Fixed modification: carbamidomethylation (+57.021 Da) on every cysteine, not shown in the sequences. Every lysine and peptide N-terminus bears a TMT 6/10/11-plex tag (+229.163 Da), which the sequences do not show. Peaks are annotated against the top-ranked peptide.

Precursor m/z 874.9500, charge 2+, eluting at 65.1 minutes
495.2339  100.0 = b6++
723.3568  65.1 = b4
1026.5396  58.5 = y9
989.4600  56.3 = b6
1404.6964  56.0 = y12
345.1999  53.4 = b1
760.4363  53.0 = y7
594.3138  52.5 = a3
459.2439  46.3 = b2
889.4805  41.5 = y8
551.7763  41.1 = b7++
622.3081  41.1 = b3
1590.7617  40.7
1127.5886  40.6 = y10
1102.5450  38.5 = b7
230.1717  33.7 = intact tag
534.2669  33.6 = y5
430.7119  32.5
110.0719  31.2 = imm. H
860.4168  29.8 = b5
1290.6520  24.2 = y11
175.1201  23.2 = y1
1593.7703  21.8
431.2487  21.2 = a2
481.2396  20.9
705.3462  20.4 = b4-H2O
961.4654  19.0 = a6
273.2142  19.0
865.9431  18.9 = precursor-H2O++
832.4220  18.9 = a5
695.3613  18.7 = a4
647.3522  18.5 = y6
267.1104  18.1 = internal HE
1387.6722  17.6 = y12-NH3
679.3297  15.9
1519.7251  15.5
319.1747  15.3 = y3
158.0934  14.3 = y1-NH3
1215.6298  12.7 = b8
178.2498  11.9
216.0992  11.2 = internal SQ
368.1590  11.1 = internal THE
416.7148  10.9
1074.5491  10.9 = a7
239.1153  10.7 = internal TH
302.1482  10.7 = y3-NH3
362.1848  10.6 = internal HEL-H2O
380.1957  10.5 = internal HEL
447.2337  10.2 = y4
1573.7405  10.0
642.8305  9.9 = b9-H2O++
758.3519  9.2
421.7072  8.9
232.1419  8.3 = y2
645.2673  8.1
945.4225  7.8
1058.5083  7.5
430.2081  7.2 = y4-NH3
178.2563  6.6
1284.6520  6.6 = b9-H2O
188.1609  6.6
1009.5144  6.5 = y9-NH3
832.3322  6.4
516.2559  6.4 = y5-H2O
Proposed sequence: DNYTHELISQSGR
Probability correct: 99%
Runners-up: none
PTMs: only the fixed ones | Formula: C71[13C]4H118N21[15N]O26 | Calculated monoisotopic mass: 1747.8692 Da | Error: +9.3 ppm | Intensity explained: 83% | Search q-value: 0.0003 | Protein's organism: Desulfitobacterium hafniense | Stretches of unproven order: none

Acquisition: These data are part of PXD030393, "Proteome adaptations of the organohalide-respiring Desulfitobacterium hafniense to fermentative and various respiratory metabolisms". The sample analysed here came from Desulfitobacterium hafniense DCB-2. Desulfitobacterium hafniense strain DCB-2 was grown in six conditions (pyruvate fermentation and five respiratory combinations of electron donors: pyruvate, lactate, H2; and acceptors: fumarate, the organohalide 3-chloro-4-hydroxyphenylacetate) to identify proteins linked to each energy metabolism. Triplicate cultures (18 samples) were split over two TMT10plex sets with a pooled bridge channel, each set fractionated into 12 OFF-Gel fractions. Sample details: strain: DCB-2; material: cells; extract: OFF-Gel peptide fraction; fraction: 05. The peptides come from proteins digested with trypsin. Mass spectrometer: Orbitrap Fusion Lumos. Fragmentation method: HCD.